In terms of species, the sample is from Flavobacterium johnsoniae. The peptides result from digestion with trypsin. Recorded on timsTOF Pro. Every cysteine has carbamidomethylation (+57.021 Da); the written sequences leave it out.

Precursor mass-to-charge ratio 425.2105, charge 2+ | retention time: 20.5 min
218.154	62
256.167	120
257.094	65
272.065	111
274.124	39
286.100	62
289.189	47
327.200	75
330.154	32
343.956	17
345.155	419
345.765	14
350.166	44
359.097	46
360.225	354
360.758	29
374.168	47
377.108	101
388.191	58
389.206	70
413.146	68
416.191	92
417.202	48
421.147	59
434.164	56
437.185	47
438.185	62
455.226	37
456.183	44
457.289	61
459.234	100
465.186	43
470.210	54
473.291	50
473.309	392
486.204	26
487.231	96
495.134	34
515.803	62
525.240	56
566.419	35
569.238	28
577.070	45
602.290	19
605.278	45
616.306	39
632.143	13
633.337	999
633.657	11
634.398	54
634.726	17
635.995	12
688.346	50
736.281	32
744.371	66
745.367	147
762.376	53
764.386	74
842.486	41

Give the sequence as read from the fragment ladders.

The 2+ precursor at m/z 425.2105 corresponds to a neutral mass of 848.406 Da.

y series, read from the C-terminus, beginning at water plus a proton (19.018):
y2 218.154: +199.136 = a gap consistent with A + K
y3 289.189: +71.035 = A
y4 360.225: +71.036 = A
y5 473.309: +113.084 = L/I
y6 633.337: +160.028 = C(+57.02)
y7 762.376: +129.039 = E
The last y ion falls 87.04 short of MH+, which corresponds to S

The steps fix SECLAA[gap 199.136], where a mass stands for residues that they leave open. Leu and Ile weigh the same, so both are written L.

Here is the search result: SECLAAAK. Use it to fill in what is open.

199.136 = AK (calculated 199.132)
The whole peptide comes to 848.406 Da, against 848.406 measured.

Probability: 0.99
Interpreted peaks: y2 = 218.154, y3 = 289.189, y4 = 360.225, y5 = 473.309, y6 = 633.337, y7 = 762.376, b3 = 377.108, y6-17 = 616.306, y7-18 = 744.371, y7-17 = 745.367, b3-18 = 359.097, internal-LAA = 256.167, internal-CL = 274.124